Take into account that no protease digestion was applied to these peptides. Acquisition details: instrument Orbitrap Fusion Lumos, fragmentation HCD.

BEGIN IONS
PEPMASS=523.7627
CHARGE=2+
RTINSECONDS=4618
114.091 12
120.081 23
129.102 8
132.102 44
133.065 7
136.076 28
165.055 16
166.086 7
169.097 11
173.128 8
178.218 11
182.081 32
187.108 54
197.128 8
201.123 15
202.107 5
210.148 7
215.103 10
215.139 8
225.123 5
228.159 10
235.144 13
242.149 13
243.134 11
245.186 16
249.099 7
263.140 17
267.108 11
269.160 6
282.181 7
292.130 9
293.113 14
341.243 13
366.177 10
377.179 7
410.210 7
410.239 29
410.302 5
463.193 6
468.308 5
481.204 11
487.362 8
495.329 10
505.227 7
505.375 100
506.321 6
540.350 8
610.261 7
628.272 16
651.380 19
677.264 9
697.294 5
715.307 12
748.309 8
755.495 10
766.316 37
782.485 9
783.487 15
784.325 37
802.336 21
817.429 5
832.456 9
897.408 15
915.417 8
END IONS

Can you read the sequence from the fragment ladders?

Since the precursor at m/z 523.7627 has charge 2+, its neutral mass is 1045.511 Da.

Reading from the N-terminal end, the b series starts at a proton (1.007):
b2 267.108: +266.101 = possibly E + H (order not shown)
b3 366.177: +99.069 = V
b4 481.204: +115.027 = D
b5 628.272: +147.068 = F
b6 715.307: +87.035 = S
b7 802.336: +87.029 = S
b8 915.417: +113.081 = L/I
Difference between MH+ less water and the last b ion: 113.09 = L/I

So far the sequence reads [gap 266.101]VDFSSLL, with masses in place of the unread parts. Any L could be I.

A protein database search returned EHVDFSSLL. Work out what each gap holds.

EH weighs 266.102, for the gap of 266.101.
Its calculated mass is 1045.508 Da, and the precursor gives 1045.511.

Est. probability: 0.99
What each peak is: y1 = 132.102; b7-18 = 784.325; imm(F) = 120.081; b7 = 802.336; b5 = 628.272; y2 = 245.186; b8-18 = 897.408; y1-18 = 114.091; b6 = 715.307; b2 = 267.108; b4 = 481.204; b3 = 366.177; b8 = 915.417; b2-18 = 249.099; b5-18 = 610.261; b4-18 = 463.193; b6-18 = 697.294